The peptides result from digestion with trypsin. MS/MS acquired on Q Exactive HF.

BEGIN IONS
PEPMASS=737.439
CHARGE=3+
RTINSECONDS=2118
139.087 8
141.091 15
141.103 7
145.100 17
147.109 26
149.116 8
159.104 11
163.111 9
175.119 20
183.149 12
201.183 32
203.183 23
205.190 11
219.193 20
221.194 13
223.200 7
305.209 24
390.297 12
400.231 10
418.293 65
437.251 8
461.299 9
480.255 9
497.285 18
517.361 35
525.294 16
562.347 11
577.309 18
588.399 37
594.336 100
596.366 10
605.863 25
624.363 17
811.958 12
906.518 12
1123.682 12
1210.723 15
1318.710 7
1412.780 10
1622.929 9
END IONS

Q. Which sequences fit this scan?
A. (+304.21)-IVAPISDSPK(+304.21)PPPQR
Chance of being right: 99%

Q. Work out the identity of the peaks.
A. y_1 = 175.119 | a_1 = 390.297 | y_3 = 400.231 | b_1 = 418.293 | y_4-NH3 = 480.255 | y_4 = 497.285 | b_2 = 517.361 | y_7^2+ = 562.347 | y_5-NH3 = 577.309 | b_3 = 588.399 | y_5 = 594.336 | y_8^2+ = 605.863 | y_12^2+ = 811.958 | y_7 = 1123.682 | y_8 = 1210.723 | y_10 = 1412.780 | y_12 = 1622.929